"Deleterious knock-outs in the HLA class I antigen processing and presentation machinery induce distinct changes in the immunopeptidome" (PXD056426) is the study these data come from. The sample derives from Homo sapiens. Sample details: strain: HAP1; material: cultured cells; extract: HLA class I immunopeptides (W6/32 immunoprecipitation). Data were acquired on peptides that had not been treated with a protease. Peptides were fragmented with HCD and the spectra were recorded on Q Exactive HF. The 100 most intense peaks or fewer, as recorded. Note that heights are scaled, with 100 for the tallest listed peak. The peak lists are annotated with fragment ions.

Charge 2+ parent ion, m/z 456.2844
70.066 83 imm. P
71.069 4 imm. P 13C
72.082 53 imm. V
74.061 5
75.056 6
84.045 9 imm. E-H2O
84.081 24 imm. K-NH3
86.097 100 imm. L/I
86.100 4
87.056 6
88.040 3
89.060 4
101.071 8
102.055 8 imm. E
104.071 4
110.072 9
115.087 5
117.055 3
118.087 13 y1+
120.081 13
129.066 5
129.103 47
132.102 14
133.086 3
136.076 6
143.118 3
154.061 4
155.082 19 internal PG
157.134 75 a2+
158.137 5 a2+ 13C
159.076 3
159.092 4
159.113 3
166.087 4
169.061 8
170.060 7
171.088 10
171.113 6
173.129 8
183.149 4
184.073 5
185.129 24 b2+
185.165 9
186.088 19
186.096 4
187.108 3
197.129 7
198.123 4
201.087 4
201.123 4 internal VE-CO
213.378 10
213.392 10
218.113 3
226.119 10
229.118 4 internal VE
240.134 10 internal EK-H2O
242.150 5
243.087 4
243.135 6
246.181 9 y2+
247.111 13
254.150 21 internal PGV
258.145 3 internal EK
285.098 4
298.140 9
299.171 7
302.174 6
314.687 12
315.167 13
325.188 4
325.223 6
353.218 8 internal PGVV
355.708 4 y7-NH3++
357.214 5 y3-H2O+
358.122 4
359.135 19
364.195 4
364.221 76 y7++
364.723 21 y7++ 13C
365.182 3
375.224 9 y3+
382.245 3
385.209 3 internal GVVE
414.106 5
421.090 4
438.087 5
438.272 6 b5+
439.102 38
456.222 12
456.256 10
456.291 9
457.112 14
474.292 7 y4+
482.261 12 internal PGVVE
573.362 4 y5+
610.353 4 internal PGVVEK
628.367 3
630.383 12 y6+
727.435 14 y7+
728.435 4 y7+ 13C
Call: AIPGVVEKV, confident, 99%
Mods: none
Elemental formula: C42H74N10O12
Theoretical neutral mass: 910.5488 Da
Precursor mass error: +6.0 ppm
Intensity explained: 56%
Cleavages seen: 7 of 8
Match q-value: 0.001
Source protein: Exosome RNA helicase MTR4 (MTREX, P42285)
Position in protein: 597-605
Species: Homo sapiens
Order taken from the database: A1-I2